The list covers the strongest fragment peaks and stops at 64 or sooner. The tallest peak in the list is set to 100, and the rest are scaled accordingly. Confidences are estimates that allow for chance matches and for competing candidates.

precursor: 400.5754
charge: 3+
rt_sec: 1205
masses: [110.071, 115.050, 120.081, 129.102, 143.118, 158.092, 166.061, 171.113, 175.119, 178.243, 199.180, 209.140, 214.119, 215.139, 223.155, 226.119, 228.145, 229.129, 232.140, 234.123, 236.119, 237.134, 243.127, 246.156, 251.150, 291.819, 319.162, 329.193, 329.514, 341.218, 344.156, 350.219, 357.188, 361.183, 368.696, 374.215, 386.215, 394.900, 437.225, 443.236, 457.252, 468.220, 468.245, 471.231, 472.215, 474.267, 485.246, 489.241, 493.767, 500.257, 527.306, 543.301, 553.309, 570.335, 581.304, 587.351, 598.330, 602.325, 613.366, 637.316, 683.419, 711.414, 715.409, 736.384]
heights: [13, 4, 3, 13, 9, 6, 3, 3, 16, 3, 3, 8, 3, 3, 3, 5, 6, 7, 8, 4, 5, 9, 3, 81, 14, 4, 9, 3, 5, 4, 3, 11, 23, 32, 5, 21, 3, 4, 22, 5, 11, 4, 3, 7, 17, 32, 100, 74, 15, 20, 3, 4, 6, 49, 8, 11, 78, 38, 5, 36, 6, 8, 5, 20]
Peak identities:
- y1+ +R, 175.119
- y2+ +G, 232.140
- y3+ +E, 361.183
- y4+ +L, 474.267
- y5+ +I, 587.351
- b5+, 613.366
- y1-NH3+, 158.092
- y3-NH3+, 344.156
- y9-H2O++, 527.306
- b4-NH3+, 468.245
- p-NH3+++, 394.900
Candidates:
1) KELNKILEGR [very strong, 99%]
Precursor mass error: +0.8 ppm | Matched intensity: 13% | Bonds covered: 5 of 9 | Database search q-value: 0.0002 | Organism: Homo sapiens | Measured neutral mass: 1198.704 Da

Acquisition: Sample: Homo sapiens. The sample: material: post mortem brain cortex. Digestion was done with trypsin. For these measurements the instrument was Orbitrap Fusion Lumos and fragmentation was done by HCD.